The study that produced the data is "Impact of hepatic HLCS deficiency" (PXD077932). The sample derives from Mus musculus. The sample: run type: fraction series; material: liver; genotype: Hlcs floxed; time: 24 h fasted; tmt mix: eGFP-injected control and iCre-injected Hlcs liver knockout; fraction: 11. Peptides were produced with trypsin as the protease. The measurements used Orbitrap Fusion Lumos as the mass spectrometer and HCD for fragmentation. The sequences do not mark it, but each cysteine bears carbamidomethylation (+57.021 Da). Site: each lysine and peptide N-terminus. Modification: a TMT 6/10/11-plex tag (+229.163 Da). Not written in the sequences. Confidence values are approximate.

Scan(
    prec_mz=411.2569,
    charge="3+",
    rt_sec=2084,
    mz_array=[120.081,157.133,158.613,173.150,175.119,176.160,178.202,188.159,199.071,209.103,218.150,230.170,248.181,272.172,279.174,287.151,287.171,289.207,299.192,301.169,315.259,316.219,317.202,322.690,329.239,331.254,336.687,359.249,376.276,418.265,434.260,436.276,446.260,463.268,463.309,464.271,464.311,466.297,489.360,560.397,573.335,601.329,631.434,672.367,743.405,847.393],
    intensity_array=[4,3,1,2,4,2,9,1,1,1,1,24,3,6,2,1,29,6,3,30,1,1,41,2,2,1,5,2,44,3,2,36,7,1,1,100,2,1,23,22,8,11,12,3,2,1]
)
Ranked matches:
- NWAAIAK (prob. 45%)
- NWAAAIK (prob. 35%)
The order of two neighbouring residues is in doubt.
Assigned peaks, assuming the first: 230.170 -> whole tag, 316.219 -> y4^2, 359.249 -> y1-17, 376.276 -> y1, 560.397 -> y3, 573.335 -> a3, 601.329 -> b3, 631.434 -> y4, 672.367 -> b4